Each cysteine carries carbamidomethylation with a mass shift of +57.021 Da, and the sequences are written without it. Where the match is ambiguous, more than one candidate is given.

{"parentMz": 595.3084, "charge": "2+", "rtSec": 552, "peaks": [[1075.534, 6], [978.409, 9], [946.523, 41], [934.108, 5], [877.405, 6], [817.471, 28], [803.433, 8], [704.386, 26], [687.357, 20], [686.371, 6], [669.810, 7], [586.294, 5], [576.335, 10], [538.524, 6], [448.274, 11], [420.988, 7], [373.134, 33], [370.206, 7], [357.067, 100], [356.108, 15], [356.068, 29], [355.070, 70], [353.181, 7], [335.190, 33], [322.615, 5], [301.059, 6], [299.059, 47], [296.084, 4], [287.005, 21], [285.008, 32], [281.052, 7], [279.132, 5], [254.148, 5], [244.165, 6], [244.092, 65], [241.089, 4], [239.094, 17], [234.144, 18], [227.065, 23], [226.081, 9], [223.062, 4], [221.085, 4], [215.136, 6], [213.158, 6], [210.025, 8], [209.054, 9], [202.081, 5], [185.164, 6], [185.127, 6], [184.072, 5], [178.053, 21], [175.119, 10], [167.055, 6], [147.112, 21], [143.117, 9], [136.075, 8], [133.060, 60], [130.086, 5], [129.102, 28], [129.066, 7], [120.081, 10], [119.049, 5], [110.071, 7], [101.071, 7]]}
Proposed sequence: DQELQQITSK, almost certain, 99%
Modifications: none
Precursor mass error: +3.0 ppm
Explained intensity: 40%
From protein: Zipper-like domain-containing protein (zipA, Q54L07)
Location: 881-890
Taxon: Dictyostelium discoideum
Observed mass: 1188.602 Da
Order taken from the database: D1-Q2
Identified fragments: [(147.112, "y1 +K"), (234.144, "y2 +S"), (335.190, "y3 +T"), (448.274, "y4 +I"), (576.335, "y5 +Q"), (704.386, "y6 +Q"), (817.471, "y7 +L"), (946.523, "y8 +E"), (244.092, "b2 +DQ"), (373.134, "b3 +E"), (129.102, "y1-18"), (130.086, "y1-17"), (686.371, "y6-18"), (687.357, "y6-17"), (226.081, "b2-18"), (227.065, "b2-17"), (356.108, "b3-17"), (586.294, "p-18^2+"), (370.206, "internal LQQ"), (101.071, "imm(Q)")]

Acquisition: Species in the dataset: Dictyostelium discoideum and Salmonella enterica subsp. enterica serovar Typhimurium str. 14028S. The sample: fraction: gel slice 2. Cleavage enzyme: trypsin. Instrument and fragmentation method: Q Exactive, HCD.